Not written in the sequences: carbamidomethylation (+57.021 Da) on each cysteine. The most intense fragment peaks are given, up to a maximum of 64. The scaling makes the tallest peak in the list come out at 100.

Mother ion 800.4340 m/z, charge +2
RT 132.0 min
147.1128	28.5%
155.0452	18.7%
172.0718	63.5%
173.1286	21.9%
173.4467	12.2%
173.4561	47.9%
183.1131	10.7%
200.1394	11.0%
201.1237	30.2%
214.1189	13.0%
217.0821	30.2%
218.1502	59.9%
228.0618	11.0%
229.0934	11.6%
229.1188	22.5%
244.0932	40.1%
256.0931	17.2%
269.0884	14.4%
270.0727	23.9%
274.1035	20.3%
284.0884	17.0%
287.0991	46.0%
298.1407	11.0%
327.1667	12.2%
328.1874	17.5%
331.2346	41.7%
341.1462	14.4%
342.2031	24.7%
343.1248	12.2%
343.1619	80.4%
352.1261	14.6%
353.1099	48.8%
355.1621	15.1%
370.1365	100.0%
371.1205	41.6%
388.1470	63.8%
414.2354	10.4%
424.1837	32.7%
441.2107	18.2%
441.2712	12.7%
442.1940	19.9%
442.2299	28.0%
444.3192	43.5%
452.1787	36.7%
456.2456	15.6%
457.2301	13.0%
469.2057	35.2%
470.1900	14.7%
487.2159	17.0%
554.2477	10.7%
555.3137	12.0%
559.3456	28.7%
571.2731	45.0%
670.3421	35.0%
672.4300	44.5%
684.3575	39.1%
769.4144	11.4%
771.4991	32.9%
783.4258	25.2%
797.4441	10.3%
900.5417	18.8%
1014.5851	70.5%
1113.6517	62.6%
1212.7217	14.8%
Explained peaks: 147.1128 -> y1 +K, 218.1502 -> y2 +A, 331.2346 -> y3 +I, 444.3192 -> y4 +I, 559.3456 -> y5 +D, 672.4300 -> y6 +L, 771.4991 -> y7 +V, 900.5417 -> y8 +E, 1014.5851 -> y9 +N, 1113.6517 -> y10 +V, 1212.7217 -> y11 +V, 172.0718 -> b2 +NG, 287.0991 -> b3 +D, 388.1470 -> b4 +T, 487.2159 -> b5 +V, 200.1394 -> y2-H2O, 201.1237 -> y2-NH3, 155.0452 -> b2-NH3, 269.0884 -> b3-H2O, 270.0727 -> b3-NH3, 370.1365 -> b4-H2O, 371.1205 -> b4-NH3, 469.2057 -> b5-H2O, 470.1900 -> b5-NH3, 214.1189 -> internal VN, 217.0821 -> internal DT, 229.1188 -> internal EV, 244.0932 -> internal NE, 256.0931 -> internal GDT-H2O, 274.1035 -> internal GDT, 328.1874 -> internal VLD, 342.2031 -> internal EVL, 343.1619 -> internal VNE, 414.2354 -> internal TVVN, 441.2712 -> internal VLDI, 442.2299 -> internal VVNE, 456.2456 -> internal NEVL, 457.2301 -> internal EVLD
Sequences that fit:
#1 NGDTVVNEVLDIIAK	0.99
Intensity explained: 70%; Cleavages seen: 13 of 14; From protein: Citrate lyase alpha chain (citF, D5RB15); Position in protein: 79-93; Organism: Fusobacterium nucleatum; Measured neutral mass: 1598.853 Da; Stretches of unproven order: N1-G2

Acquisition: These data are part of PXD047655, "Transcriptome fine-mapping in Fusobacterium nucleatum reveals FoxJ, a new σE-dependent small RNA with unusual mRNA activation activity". The origin of the sample is Fusobacterium nucleatum subsp. nucleatum ATCC 23726. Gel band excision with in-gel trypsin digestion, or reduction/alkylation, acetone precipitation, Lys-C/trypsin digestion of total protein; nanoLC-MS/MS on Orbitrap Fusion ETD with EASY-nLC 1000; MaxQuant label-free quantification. Experimental condition: strain: ATCC 23726; material: cells; genome: NZ_CP028109.1. The peptides result from digestion with trypsin. Spectra from Orbitrap Fusion, fragmentation method HCD.